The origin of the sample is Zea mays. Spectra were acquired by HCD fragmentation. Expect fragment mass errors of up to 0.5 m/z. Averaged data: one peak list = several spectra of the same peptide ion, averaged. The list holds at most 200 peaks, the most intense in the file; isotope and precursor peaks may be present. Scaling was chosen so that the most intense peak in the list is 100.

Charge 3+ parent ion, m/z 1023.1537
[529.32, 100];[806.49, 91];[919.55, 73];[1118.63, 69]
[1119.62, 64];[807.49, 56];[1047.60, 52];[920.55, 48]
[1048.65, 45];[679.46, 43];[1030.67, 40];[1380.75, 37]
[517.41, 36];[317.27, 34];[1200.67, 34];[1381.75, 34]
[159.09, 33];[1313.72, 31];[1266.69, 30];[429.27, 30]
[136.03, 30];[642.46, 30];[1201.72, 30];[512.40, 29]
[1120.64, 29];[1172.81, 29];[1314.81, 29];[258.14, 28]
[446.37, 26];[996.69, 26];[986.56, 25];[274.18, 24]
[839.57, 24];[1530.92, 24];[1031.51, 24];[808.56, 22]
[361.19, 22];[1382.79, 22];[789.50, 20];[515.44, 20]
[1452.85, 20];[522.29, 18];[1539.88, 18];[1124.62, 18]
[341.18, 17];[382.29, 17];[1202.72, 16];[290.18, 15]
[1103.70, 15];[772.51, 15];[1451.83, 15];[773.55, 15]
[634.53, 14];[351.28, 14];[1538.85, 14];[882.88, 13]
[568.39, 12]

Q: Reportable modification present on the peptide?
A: Reportable modification: yes; carbamidomethylation on C23.

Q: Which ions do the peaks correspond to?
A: 317.27 y3+ +GLK, 446.37 y4+ +E, 517.41 y5+ +A, 806.49 y7+ +C(cam)E, 919.55 y8+ +L, 1047.60 y9+ +Q, 1118.63 y10+ +A, 1380.75 y12+ +DF, 1451.83 y13+ +A, 1538.85 y14+ +S, 159.09 b2+ +TG, 429.27 b5+ +AQA, 679.46 b7+ +IH, 996.69 b10+ +PGY, 1200.67 b12+ +GF, 1313.72 b13+ +L, 789.50 y7-NH3+, 341.18 b4-NH3+, 136.03 imm(Y), 807.49 y7+ iso1, 920.55 y8+ iso1, 1201.72 b12+ iso1, 1314.81 b13+ iso1, 1381.75 y12+ iso1

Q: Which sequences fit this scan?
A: TGAQAIHPGYGFLSESADFAQLC(cam)EAEGLK (prob. 99%)

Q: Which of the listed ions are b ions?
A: b2, b5, b7, b10, b12 and b13.

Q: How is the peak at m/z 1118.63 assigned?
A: m/z 1118.63 is identified as y10+, representing the last 10 residues (AQLCEAEGLK), charge 1+.

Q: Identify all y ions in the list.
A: y3, y4, y5, y7, y8, y9, y10, y12, y13 and y14.